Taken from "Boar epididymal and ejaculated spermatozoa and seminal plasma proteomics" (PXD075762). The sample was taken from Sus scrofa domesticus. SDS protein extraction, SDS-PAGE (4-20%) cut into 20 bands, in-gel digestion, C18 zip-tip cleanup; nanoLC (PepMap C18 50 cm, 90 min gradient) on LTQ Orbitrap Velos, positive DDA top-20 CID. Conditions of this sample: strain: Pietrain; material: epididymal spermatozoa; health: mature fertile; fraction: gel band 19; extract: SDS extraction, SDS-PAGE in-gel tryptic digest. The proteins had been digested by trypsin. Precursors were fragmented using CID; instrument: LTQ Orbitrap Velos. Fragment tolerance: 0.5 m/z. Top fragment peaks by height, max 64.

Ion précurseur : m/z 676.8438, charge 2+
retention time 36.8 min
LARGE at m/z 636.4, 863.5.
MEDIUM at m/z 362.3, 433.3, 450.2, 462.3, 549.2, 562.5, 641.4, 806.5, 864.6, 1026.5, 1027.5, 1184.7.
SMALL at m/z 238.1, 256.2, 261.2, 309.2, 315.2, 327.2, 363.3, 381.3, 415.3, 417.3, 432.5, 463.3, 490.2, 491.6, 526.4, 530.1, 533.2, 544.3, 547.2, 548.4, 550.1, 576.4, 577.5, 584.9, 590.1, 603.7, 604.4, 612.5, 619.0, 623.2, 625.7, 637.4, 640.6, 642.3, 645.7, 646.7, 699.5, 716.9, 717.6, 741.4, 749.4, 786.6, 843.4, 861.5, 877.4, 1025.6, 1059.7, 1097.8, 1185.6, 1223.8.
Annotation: 450.2 is y_4; 549.2 is y_5; 636.4 is y_6; 749.4 is y_7; 806.5 is y_8; 863.5 is y_9; 1026.5 is y_10; 1097.8 is y_11; 1184.7 is y_12; 641.4 is y_13²⁺; 256.2 is b_3; 327.2 is b_4; 490.2 is b_5; 547.2 is b_6; 604.4 is b_7; 717.6 is b_8; 433.3 is y_4-NH3; 238.1 is b_3-H2O; 309.2 is b_4-H2O; 699.5 is b_8-H2O; 786.6 is b_9-H2O; 462.3 is a_5; 576.4 is a_7; 550.1 is y_5 isotope; 637.4 is y_6 isotope; 864.6 is y_9 isotope; 1027.5 is y_10 isotope; 1185.6 is y_12 isotope
Candidates, best first:
- APSAYGGLSVTSSR (confidence 0.99)
Mods: none
Calculated mass: 1351.6732 Da
Backbone bonds with an ion: 10 of 13
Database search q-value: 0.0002
Observed mass: 1351.673 Da
Order not shown by the fragments: T11-R14